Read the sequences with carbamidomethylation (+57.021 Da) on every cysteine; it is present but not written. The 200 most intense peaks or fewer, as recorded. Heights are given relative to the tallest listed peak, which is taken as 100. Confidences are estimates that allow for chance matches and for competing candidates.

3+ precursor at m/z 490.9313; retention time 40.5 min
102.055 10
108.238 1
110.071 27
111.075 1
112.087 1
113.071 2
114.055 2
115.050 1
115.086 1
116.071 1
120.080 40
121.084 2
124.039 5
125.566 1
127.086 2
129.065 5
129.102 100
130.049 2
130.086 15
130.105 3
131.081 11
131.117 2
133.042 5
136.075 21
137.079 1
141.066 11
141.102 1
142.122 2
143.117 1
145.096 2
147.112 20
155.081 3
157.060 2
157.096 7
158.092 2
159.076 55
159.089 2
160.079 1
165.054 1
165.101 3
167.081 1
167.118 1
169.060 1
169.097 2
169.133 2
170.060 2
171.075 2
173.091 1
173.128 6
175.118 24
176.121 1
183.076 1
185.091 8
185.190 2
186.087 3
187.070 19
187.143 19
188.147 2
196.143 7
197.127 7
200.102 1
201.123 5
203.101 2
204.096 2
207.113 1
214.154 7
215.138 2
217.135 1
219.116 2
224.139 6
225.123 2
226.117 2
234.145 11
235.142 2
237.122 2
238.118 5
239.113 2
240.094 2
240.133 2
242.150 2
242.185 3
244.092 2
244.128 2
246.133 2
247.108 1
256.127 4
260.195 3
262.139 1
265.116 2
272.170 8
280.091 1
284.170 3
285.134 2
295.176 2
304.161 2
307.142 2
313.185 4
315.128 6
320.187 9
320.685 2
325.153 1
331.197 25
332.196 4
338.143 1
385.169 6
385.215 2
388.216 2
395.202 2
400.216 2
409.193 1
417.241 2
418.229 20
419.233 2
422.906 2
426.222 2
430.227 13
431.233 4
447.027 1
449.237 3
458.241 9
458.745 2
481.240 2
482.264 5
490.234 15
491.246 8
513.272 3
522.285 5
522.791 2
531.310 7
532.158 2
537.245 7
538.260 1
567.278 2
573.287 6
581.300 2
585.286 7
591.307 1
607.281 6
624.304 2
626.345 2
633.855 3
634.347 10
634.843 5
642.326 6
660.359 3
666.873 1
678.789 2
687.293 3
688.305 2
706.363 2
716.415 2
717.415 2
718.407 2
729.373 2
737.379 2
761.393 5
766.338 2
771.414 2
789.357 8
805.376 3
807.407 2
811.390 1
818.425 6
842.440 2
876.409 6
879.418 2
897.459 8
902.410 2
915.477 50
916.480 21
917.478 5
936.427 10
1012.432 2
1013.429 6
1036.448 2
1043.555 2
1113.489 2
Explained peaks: 102.055 -> imm. E | 129.102 -> y1-H2O | 130.086 -> y1-NH3 | 130.105 -> y1-H2O M+1 | 147.112 -> y1 | 157.096 -> y3-H2O^2 | 159.076 -> a2 | 160.079 -> a2 M+1 | 169.060 -> b2-H2O | 187.070 -> b2 | 234.145 -> y2 | 238.118 -> internal-PGT-H2O | 256.127 -> internal-PGT | 313.185 -> y3-H2O | 315.128 -> b3 | 331.197 -> y3 | 385.169 -> internal-PGTE | 400.216 -> y4-H2O | 418.229 -> y4 | 419.233 -> y4 M+1 | 449.237 -> y9-H2O^2 | 458.241 -> y9^2 | 458.745 -> y9^2 M+1 | 522.285 -> y10^2 | 522.791 -> y10^2 M+1 | 531.310 -> y5 | 585.286 -> internal-PGTEIS | 633.855 -> y12-H2O^2 | 634.347 -> y12-NH3^2 | 660.359 -> y6 | 761.393 -> y7 | 818.425 -> y8 | 897.459 -> y9-H2O | 915.477 -> y9 | 916.480 -> y9 M+1 | 917.478 -> y9 M+2 | 1043.555 -> y10
Interpretation: DAQIKPGTEISPSK
Posterior probability: 99%
Mods: none; Elemental formula: C63H107N17O23; Calculated monoisotopic mass: 1469.7726 Da; Precursor error: -0.3 ppm; Intensity explained: 47%; Backbone bonds with an ion: 12 of 13; Protein match: SCRIB (MEDL_5101, A0A8S3Q6B9); Protein positions: 1277-1290; Protein's organism: Mytilus edulis

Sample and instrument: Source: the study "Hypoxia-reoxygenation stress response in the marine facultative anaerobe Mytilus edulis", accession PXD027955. The sample under study is from Mytilus edulis. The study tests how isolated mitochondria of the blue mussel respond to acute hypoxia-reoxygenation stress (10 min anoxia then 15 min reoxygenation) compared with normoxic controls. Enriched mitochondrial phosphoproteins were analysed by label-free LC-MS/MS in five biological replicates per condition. Sample details: material: digestive gland mitochondria; extract: phosphoprotein enrichment; treatment: normoxic control. Enzyme: trypsin. The measurements were made on Q Exactive.